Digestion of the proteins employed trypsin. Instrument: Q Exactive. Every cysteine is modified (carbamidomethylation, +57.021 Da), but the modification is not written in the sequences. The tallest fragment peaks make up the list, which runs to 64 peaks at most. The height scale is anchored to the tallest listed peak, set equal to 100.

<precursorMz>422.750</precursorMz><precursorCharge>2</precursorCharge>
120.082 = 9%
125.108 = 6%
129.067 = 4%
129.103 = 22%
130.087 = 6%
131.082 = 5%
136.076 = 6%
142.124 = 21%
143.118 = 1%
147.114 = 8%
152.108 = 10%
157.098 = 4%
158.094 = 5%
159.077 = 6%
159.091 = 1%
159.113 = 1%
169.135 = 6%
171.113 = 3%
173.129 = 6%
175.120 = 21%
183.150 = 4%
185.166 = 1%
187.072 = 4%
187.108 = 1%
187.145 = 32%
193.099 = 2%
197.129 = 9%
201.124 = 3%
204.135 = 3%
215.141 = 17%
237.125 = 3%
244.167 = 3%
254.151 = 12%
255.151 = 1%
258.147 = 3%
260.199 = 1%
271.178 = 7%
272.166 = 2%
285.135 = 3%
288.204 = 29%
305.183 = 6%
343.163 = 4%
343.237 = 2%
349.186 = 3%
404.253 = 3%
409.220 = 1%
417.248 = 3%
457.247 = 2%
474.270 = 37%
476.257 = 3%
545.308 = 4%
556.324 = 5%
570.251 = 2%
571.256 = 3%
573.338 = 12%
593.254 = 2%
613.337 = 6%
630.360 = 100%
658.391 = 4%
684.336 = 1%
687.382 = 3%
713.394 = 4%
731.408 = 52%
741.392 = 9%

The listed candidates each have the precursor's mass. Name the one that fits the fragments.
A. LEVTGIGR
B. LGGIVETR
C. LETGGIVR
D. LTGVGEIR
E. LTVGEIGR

Choice D (LTGVGEIR). Matched b and y ions: 2 for A, 3 for B, 2 for C, 8 for D and 5 for E.

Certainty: 0.99
Ions assigned: internal-GV-CO = 129.103, internal-TG-CO = 131.082, internal-GV = 157.098, y1-NH3 = 158.094, internal-TG = 159.077, y1 = 175.120, internal-GE = 187.072, a2 = 187.145, b2-H2O = 197.129, b2 = 215.141, a3 = 244.167, b3-H2O = 254.151, internal-TGV = 258.147, y2-NH3 = 271.178, y2 = 288.204, internal-GVGE = 343.163, y3 = 417.248, y4-NH3 = 457.247, y4 = 474.270, y5 = 573.338, y6-NH3 = 613.337, y6 = 630.360, y7-H2O = 713.394, y7 = 731.408